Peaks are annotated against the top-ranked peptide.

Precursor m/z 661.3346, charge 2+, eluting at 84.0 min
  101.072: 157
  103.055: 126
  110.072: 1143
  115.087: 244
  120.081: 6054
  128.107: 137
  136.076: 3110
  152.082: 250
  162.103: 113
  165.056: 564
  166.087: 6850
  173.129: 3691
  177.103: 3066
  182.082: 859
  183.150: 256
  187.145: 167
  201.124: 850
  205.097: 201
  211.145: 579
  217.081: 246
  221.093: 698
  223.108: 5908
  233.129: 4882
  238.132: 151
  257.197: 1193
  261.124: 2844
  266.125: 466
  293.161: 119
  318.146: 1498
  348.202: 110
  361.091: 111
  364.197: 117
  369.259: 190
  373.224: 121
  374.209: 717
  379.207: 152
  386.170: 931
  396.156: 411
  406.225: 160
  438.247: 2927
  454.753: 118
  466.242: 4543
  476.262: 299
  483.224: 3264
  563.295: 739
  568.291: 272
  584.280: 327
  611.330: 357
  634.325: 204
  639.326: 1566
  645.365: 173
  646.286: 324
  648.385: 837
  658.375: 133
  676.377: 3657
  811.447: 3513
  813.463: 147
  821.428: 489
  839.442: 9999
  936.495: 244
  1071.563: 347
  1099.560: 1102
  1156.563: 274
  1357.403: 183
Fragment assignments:
166.09: y1
223.11: y2
386.17: y3
483.22: y4
646.29: y5
201.12: b2
466.24: b5
563.30: b6
676.38: b7
839.44: b8
936.50: b9
1099.56: b10
205.10: y2-H2O
658.38: b7-H2O
821.43: b8-H2O
173.13: a2
438.25: a5
648.39: a7
811.45: a8
1071.56: a10
183.15: int PL-CO
211.15: int PL
221.09: int YG
233.13: int YP-CO
261.12: int YP
266.13: int AGH
318.15: int PYG
348.20: int HPL
374.21: int PLY
379.21: int LAGH
634.33: int PLYPY
110.07: imm H
120.08: imm F
136.08: imm Y
Interpretation: SLAGHPLYPYGF, firm
Modified residues: none; Formula: C65H88N14O16; Precursor mass error: +3.3 ppm; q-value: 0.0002; Observed mass: 1320.655 Da; Order not fixed by the main ion series: S1-L2, A3-H5

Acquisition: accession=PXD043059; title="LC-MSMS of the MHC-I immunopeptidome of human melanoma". The sample derives from Homo sapiens. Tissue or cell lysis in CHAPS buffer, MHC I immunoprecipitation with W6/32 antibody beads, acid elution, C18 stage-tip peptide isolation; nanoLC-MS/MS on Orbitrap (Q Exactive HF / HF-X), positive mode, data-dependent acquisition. The sample: extract: MHC class I immunoprecipitated peptides. Take into account that no protease digestion was applied to these peptides.